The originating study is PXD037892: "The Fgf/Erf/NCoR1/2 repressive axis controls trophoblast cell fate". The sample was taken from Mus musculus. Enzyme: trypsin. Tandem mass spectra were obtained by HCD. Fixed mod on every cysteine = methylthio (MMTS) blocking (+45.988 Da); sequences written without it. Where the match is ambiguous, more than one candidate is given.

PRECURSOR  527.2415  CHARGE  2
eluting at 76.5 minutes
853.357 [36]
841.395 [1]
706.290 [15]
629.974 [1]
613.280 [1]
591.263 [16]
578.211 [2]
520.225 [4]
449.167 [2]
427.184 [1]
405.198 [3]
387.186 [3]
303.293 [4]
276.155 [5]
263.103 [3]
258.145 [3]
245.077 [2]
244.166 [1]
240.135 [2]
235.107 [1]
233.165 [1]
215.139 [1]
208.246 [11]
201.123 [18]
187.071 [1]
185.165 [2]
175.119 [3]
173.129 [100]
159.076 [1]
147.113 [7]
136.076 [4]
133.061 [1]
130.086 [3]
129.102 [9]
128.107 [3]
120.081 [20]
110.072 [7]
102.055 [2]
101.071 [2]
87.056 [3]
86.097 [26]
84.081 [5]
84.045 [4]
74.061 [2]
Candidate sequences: {"SIFDADEEK": "firm"}
Molecular formula: C45H68N10O19
Error: +2.1 ppm
Explained intensity: 85%
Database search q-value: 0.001
Species: Mus musculus
Residues whose order the peaks leave open: S1-I2
Assignments: 173.129 -> a2, 853.357 -> y7, 86.097 -> immonium L/I, 120.081 -> immonium F, 201.123 -> b2, 591.263 -> y5, 706.290 -> y6, 129.102 -> y1-18, 147.113 -> y1, 276.155 -> y2, 84.081 -> immonium K-17, 84.045 -> immonium E-18, 520.225 -> y4, 405.198 -> y3, 263.103 -> int FD, 258.145 -> y2-18, 387.186 -> y3-18, 130.086 -> y1-17, 245.077 -> int DE, 449.167 -> int FDAD, 102.055 -> immonium E, 235.107 -> int FD-28, 427.184 -> y7^2+, 187.071 -> int DA, 159.076 -> int DA-28